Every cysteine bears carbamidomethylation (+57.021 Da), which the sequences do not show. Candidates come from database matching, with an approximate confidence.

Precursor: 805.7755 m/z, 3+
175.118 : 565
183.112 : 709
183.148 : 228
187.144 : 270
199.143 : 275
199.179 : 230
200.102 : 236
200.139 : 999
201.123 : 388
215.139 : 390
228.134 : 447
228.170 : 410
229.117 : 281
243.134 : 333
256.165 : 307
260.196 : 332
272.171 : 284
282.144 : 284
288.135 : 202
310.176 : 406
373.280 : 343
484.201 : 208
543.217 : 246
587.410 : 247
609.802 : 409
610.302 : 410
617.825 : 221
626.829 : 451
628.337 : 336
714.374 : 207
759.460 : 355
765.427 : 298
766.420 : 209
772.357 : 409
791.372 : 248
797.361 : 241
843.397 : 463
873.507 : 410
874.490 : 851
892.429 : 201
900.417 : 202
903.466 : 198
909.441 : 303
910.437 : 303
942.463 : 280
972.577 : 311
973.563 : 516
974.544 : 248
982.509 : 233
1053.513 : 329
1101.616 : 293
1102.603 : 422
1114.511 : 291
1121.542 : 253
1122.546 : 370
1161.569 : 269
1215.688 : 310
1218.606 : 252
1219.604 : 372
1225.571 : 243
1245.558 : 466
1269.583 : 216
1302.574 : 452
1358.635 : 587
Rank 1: QVANM[Oxidation]TKPTTIIEVNGDTIIIK
Probability: 0.90
Modified residues: oxidation on M5 | Elemental formula: C105H183N27O35S | Precursor error: -1.8 ppm | Matched intensity: 22% | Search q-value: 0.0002 | Precursor neutral mass: 2414.305 Da | Order taken from the database: Q1-V2, A3-I12, G16-D17, T18-I19, I21-K22
Explained peaks:
200.139,a2
228.134,b2
873.507,y8
772.357,b7-NH3
759.460,y7
373.280,y3
260.196,y2
972.577,y9
1101.616,y10
282.144,b3-NH3
187.144,y3²⁺
587.410,y5
543.217,b5-NH3

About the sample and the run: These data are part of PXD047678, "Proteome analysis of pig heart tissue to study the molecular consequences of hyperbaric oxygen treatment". This one is from Sus scrofa domesticus. Sample conditions: material: heart tissue (left ventricle); treatment: control (normobaric ventilation); extract: Triton X-100 insoluble pellet (myofilaments). For digestion, trypsin was used. Tandem mass spectra were obtained on Q Exactive by means of HCD fragmentation.